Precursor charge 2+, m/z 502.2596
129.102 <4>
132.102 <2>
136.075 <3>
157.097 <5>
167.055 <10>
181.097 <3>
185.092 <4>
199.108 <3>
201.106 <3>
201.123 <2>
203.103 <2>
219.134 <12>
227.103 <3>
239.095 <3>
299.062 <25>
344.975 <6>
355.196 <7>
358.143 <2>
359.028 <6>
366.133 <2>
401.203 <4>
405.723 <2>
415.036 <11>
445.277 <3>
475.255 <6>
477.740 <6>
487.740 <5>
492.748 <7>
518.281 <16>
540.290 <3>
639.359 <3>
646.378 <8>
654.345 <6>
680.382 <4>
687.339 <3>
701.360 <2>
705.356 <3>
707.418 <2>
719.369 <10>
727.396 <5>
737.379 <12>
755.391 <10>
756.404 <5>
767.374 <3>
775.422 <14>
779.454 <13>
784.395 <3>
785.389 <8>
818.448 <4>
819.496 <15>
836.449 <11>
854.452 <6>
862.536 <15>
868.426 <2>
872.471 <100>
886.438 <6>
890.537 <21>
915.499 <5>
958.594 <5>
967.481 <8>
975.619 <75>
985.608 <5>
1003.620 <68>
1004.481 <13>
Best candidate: MPEKPTTTV - high, 99%
PTMs: none
Formula: C43H74N10O15S
Theoretical neutral mass: 1002.5056 Da
Bonds covered: 6 of 8
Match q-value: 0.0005
Organism: Homo sapiens
Stretches of unproven order: P5-T7
Fragment annotation: 219.134 [y2] | 518.281 [y5] | 646.378 [y6] | 775.422 [y7] | 872.471 [y8] | 358.143 [b3] | 785.389 [b7] | 886.438 [b8] | 201.123 [y2-18] | 854.452 [y8-18] | 767.374 [b7-18] | 868.426 [b8-18] | 201.106 [a2] | 355.196 [internal PEK] | 401.203 [internal PTTT] | 654.345 [internal PEKPTT]

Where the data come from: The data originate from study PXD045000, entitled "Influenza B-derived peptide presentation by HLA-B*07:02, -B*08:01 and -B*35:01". Source organism: Homo sapiens. Sample conditions: strain: C1R.B*07:02; material: B-lymphoblastoid cells; genotype: transfected with HLA-B*07:02; treatment: uninfected; extract: HLA class I peptides immunopurified with W6/32 antibody; fraction: pool 7. Measurement was carried out with no protease digestion. Acquisition instrument: Q Exactive.